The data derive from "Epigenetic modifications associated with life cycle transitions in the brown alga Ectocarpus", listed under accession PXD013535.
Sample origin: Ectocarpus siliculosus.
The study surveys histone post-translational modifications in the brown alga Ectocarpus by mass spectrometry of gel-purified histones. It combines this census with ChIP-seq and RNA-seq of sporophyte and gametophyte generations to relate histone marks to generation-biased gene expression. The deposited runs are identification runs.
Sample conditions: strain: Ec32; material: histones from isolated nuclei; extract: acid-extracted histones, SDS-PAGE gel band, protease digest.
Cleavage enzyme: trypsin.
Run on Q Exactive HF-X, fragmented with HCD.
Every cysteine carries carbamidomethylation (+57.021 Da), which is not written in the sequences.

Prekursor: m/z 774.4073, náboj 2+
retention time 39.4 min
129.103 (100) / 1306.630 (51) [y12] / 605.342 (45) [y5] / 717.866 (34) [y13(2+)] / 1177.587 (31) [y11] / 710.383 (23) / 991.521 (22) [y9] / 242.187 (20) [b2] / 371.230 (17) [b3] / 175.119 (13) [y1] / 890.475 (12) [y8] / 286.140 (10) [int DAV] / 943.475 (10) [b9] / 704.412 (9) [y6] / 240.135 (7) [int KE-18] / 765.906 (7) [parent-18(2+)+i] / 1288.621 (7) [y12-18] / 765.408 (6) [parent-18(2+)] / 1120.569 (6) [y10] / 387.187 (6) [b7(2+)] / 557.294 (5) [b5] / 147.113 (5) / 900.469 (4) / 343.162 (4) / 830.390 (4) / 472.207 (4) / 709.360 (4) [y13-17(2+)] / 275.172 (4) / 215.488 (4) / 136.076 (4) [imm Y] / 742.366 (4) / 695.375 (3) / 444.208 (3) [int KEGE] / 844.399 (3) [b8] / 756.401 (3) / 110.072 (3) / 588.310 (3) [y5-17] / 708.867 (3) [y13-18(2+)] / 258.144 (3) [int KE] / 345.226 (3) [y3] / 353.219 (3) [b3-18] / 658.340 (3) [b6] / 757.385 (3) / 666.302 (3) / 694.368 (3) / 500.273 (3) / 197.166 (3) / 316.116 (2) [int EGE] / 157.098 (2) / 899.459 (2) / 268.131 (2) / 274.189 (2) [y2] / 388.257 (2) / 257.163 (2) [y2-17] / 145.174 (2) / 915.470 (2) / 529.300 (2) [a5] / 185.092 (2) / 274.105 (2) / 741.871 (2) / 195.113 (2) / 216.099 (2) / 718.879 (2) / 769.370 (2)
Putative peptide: IKEGETDAVPYAVR, very strong, 99%
Calculated mass: 1546.7991 Da
Precursor mass error: +0.6 ppm
Explained intensity: 64%
Bond coverage: 12 of 13
Protein: H/ACA ribonucleoprotein complex subunit 2 (Esi_0462_0003, D7G227)
Position in protein: 21-34
Observed mass: 1546.800 Da
Residues whose order the peaks leave open: P10-Y11